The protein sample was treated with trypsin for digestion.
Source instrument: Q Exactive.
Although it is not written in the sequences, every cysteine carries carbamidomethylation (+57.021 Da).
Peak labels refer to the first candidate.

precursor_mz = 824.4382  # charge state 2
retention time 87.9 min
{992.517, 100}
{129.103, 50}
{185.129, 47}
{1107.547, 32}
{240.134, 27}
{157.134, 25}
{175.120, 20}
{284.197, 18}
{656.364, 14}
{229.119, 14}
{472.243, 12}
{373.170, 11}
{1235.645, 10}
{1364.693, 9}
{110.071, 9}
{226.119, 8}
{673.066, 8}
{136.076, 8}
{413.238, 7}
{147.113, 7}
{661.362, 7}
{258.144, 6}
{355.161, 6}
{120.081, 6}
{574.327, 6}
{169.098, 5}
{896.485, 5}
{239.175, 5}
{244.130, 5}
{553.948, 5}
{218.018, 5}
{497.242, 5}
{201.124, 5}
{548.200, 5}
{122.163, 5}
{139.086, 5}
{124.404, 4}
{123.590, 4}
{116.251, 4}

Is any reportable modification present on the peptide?
No modifications to list.

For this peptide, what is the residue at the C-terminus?
Arginine (R).

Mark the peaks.
y9 at 992.52, b2 at 185.13, y10 at 1107.55, int(EK-H2O) at 240.13, a2 at 157.13, y1 at 175.12, b3 at 284.20, b6 at 656.36, int(VE) at 229.12, int(VEKD) at 472.24, int(EKD) at 373.17, y11 at 1235.65, y12 at 1364.69, immonium Y at 136.08, b4 at 413.24, y6 at 661.36, int(EK) at 258.14, int(EKD-H2O) at 355.16, y5 at 574.33, int(PA) at 169.10, int(KD) at 244.13, int(VT) at 201.12

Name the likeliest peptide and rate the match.
ALVEKDPAYSQVTAR, almost certain, 99%

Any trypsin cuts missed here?
Count: 1. Location: after K5.

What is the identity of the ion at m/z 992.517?
m/z 992.517 is y9: the last 9 residues (PAYSQVTAR), charge 1+.

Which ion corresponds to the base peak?
That's y9 at m/z 992.517, in other words the last 9 residues (PAYSQVTAR), charge 1+.